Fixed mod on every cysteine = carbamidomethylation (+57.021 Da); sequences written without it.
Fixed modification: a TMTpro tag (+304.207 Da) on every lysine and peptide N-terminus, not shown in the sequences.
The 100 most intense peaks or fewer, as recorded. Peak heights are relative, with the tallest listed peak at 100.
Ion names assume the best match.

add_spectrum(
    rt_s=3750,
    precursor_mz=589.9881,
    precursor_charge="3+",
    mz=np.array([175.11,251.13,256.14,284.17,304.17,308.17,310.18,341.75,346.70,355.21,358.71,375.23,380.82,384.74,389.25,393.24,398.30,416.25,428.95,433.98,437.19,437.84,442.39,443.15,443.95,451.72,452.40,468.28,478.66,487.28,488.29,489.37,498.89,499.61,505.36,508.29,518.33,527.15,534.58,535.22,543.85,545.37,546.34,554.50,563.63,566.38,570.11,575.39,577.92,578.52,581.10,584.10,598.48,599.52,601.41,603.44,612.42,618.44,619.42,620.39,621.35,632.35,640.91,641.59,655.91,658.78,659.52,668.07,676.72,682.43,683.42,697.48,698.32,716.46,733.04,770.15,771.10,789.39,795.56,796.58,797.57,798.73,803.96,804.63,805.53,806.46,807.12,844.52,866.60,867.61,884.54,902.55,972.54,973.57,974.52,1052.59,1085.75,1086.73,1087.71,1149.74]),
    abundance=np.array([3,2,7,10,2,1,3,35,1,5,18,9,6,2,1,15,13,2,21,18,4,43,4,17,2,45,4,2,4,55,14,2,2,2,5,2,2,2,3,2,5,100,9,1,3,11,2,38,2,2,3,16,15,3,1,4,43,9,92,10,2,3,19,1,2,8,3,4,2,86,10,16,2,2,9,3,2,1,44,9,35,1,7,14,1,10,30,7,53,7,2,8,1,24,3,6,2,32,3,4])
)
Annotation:
175.11 y1
304.17 y2
375.23 y3
545.37 y5
682.43 y6
341.75 y6++
795.56 y7
398.30 y7++
866.60 y8
433.98 y8++
1052.59 y9
1149.74 y10
575.39 y10++
668.07 y12++
505.36 b2
619.42 b3
902.55 b5
973.57 b6
487.28 b6++
1086.73 b7
543.85 b7++
612.42 b8++
640.91 b9++
697.48 b10++
733.04 b11++
797.57 b12++
566.38 y10-H2O++
603.44 b8-H2O++
584.10 precursor-H2O+++
546.34 y5 M+1
620.39 b3 M+1
683.42 y6 M+1
796.58 y7 M+1
867.61 y8 M+1
974.52 b6 M+1
1087.71 b7 M+1
Candidates:
  EANPWALHGIAER - 99%
Calculated mass: 1766.9389 Da; Error: +2.0 ppm; Bonds covered: 12 of 12; Residues whose order the peaks leave open: none

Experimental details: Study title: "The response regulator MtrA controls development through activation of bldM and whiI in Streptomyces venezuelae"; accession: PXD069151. In terms of species, the sample is from Streptomyces venezuelae. Conditions of this sample: strain: NRRL B-65442; material: mycelium from agar colonies; time: 5 days; mixed channels: wild type and mtrA deletion, each on MYM agar and R2YE agar; genome: NZ_CP018074.1. Digestion enzyme: trypsin. Acquired on Orbitrap Eclipse with CID. Fragments were measured at unit resolution, so match them within 0.5 m/z.